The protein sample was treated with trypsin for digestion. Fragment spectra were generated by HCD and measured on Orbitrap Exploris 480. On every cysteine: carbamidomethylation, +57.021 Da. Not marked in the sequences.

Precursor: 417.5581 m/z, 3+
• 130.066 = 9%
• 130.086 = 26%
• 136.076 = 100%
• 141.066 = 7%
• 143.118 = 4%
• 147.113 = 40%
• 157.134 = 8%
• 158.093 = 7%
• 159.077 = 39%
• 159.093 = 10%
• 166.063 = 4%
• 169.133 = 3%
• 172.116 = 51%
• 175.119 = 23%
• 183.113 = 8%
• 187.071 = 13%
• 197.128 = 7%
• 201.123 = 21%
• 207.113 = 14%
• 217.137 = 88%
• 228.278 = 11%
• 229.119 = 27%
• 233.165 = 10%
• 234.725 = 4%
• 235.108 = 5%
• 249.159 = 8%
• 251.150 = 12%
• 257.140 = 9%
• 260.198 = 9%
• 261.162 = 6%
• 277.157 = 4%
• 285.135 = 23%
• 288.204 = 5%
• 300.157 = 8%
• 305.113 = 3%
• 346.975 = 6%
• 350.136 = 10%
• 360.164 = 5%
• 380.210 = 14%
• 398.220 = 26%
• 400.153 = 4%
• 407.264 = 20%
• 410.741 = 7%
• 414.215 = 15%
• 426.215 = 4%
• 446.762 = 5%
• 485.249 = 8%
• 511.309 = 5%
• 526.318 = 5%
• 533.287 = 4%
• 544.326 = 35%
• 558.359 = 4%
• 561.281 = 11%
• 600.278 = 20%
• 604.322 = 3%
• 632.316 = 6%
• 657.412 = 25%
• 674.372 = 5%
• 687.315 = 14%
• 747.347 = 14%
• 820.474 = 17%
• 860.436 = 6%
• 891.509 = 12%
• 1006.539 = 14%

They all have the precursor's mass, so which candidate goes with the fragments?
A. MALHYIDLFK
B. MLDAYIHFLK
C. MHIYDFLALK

(B)
Count the b and y ions that match: 2 for A, 10 for B and 2 for C.

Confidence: very high
Identified fragments:
136.076 imm. Y
217.137 a(2)
147.113 y(1)
159.077 int(DA-28)
544.326 y(4)
229.119 int(LD)
398.220 int(IHF)
130.086 y(1)-17
657.412 y(5)
285.135 int(HF)
201.123 int(LD-28)
407.264 y(3)
820.474 y(6)
414.215 int(YIH)
1006.539 y(8)
207.113 int(AY-28)
187.071 int(DA)
891.509 y(7)
251.150 int(IH)
561.281 int(YIHF)
350.136 int(DAY)
233.165 int(FL-28)
257.140 int(HF-28)
260.198 y(2)
249.159 int(YI-28)
300.157 int(LDA)
485.249 int(AYIH)
410.741 y(6)(2+)
261.162 int(FL)
526.318 y(4)-18
235.108 int(AY)
360.164 b(3)
277.157 int(YI)